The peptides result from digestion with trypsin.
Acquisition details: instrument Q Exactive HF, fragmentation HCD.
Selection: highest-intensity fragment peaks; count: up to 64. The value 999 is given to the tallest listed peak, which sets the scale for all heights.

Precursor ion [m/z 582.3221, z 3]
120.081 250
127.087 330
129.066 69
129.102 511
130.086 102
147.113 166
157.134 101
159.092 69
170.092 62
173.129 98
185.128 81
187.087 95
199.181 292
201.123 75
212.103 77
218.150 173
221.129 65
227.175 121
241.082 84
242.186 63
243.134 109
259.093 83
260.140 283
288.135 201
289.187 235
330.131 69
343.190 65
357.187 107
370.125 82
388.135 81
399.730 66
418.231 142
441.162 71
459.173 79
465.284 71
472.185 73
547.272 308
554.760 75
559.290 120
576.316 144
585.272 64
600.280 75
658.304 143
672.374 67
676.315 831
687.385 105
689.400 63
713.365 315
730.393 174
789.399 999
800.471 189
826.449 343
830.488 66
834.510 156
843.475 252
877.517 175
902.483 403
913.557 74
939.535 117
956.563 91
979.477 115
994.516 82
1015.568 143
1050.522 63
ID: IKDAMK(+43.01)LLIEEEAAK (highly likely, 90%)
Modifications: carbamylation on K6
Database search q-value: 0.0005
Neutral mass: 1743.944 Da
Residues whose order the peaks leave open: I1-K2, D3-M5
Identified fragments: 129.102: y1-H2O+ | 130.086: y1-NH3+ | 147.113: y1+ | 199.181: int(LL-CO) | 201.123: y2-NH3+ | 218.150: y2+ | 227.175: int(LL) | 241.082: int(EE-H2O) | 242.186: b2+ | 243.134: int(IE) | 259.093: int(EE) | 289.187: y3+ | 330.131: int(EEA) | 357.187: b6-NH3++ | 370.125: int(EEE-H2O) | 388.135: int(EEE) | 418.231: y4+ | 459.173: int(EEEA) | 547.272: y5+ | 559.290: b5+ | 576.316: prec-H2O+++ | 658.304: y6-H2O+ | 676.315: y6+ | 713.365: b6-NH3+ | 730.393: b6+ | 789.399: y7+ | 826.449: b7-NH3+ | 843.475: b7+ | 902.483: y8+ | 939.535: b8-NH3+ | 956.563: b8+ | 1015.568: y9+